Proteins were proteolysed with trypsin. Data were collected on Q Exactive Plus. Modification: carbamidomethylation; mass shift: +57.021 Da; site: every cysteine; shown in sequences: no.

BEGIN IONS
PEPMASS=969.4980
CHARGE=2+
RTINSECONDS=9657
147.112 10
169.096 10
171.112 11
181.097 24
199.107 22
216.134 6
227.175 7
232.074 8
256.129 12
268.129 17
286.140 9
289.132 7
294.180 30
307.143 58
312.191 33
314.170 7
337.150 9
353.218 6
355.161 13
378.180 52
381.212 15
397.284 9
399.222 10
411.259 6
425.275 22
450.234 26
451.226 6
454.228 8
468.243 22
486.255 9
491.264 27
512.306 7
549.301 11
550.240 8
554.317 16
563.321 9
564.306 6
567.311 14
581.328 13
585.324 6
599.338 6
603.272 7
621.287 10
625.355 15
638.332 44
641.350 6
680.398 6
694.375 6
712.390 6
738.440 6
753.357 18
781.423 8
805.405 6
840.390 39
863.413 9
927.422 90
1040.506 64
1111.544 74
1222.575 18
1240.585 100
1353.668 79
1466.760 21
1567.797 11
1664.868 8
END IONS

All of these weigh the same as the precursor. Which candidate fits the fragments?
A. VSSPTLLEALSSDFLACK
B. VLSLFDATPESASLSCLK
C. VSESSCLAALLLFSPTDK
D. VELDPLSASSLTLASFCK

VSSPTLLEALSSDFLACK, labeled A.

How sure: high
Identified fragments:
y11: 1240.59
y8: 927.42
y12: 1353.67
y10: 1111.54
y9: 1040.51
y2: 307.14
y3: 378.18
y5: 638.33
y7: 840.39
int. PTL: 312.19
int. PTL-H2O: 294.18
y4: 491.26
int. PT-H2O: 181.10
int. PT: 199.11
int. PTLL: 425.28
y13: 1466.76
y6: 753.36
y11-H2O: 1222.58
int. SPT-H2O: 268.13
int. PTLLE: 554.32
int. PTLLEA: 625.36
b6-H2O: 567.31
b3-H2O: 256.13
int. PT-CO: 171.11
y14: 1567.80
int. SPTL: 399.22
b2-H2O: 169.10
y1: 147.11
int. SPT: 286.14
b5-H2O: 454.23
int. AC: 232.07
y2-H2O: 289.13
int. LEA: 314.17
int. LL: 227.18
b6: 585.32
b7-H2O: 680.40